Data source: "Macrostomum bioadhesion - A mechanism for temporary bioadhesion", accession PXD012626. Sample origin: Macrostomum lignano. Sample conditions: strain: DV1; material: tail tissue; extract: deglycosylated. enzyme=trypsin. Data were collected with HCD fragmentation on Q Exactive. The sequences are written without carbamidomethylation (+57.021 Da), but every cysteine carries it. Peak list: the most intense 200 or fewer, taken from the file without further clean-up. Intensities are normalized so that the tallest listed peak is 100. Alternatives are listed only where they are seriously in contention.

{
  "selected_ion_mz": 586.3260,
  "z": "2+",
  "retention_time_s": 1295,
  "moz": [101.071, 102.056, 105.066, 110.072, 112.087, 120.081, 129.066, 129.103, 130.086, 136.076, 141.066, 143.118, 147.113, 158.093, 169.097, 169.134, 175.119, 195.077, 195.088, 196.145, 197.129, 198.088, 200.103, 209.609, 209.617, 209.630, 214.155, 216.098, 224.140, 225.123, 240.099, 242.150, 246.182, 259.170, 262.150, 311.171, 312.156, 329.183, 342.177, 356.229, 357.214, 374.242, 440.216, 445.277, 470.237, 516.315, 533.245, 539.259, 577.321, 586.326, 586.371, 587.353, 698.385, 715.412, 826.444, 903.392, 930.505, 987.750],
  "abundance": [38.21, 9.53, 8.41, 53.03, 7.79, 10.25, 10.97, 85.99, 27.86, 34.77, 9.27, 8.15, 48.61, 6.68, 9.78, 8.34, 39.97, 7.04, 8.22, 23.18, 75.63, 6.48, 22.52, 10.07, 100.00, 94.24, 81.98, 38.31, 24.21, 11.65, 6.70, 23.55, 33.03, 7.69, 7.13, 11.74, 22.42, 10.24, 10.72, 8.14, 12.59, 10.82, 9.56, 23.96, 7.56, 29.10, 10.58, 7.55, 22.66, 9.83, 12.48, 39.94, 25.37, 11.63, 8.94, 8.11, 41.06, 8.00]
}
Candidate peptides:
1. QLSQQAAAQVK - 0.99
Modifications: none; Chemical formula: C49H86N16O17; Matched intensity: 52%; Bond coverage: 8 of 10; Precursor neutral mass: 1170.637 Da
What each peak is: 101.071: a1+, 129.103: y1-H2O+, 130.086: y1-NH3+, 147.113: y1+, 198.088: internal SQ-H2O, 200.103: internal QA, 214.155: a2+, 216.098: internal SQ, 224.140: b2-H2O+, 225.123: b2-NH3+, 242.150: b2+, 246.182: y2+, 311.171: b3-H2O+, 312.156: b3-NH3+, 329.183: b3+, 342.177: internal QAAA, 356.229: y3-H2O+, 357.214: y3-NH3+, 374.242: y3+, 440.216: b4-NH3+, 445.277: y4+, 516.315: y5+, 577.321: parent-H2O++, 586.326: parent++, 698.385: y7-NH3+, 715.412: y7+, 826.444: y8-NH3+, 930.505: y9+